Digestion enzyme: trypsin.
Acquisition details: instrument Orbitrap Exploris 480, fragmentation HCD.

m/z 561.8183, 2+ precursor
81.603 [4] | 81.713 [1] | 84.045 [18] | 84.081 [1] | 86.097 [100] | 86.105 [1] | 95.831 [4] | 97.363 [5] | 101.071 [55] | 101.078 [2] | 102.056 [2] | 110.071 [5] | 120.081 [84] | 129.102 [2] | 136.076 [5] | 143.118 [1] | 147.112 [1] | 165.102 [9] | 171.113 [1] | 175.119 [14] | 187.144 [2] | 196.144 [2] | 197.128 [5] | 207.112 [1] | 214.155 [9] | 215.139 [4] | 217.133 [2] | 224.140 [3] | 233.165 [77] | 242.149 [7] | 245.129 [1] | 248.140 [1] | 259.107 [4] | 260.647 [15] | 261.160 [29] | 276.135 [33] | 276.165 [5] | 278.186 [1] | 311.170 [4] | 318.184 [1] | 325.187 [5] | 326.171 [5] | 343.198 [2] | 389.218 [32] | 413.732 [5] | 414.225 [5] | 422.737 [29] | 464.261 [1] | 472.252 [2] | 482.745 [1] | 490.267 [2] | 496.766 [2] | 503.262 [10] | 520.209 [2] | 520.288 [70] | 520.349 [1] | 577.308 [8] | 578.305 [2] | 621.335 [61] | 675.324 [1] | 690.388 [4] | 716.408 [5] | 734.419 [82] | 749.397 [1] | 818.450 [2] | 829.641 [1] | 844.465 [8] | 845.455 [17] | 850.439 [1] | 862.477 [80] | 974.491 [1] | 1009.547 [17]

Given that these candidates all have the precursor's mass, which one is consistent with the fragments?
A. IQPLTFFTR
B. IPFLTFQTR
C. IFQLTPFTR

C, that is, IFQLTPFTR. b and y ions matched: 4 for A, 3 for B and 11 for C.

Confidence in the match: 99%
Explained peaks: [(175.119, "y1 +R"), (276.165, "y2 +T"), (520.288, "y4 +PF"), (260.647, "y4^2"), (621.335, "y5 +T"), (311.170, "y5^2"), (734.419, "y6 +L"), (862.477, "y7 +Q"), (1009.547, "y8 +F"), (261.160, "b2 +IF"), (389.218, "b3 +Q"), (503.262, "y4-NH3"), (716.408, "y6-H2O"), (844.465, "y7-H2O"), (845.455, "y7-NH3"), (422.737, "y7-H2O^2"), (496.766, "y8-NH3^2"), (233.165, "a2"), (187.144, "internal LT-CO"), (197.128, "internal LT-H2O"), (214.155, "internal QL-CO"), (215.139, "internal LT"), (217.133, "internal PF-CO"), (242.149, "internal QL"), (245.129, "internal PF"), (248.140, "internal FQ-CO"), (276.135, "internal FQ"), (325.187, "internal QLT-H2O"), (343.198, "internal QLT"), (490.267, "internal FQLT"), (84.045, "immonium Q-NH3"), (86.097, "immonium L/I"), (101.071, "immonium Q"), (120.081, "immonium F")]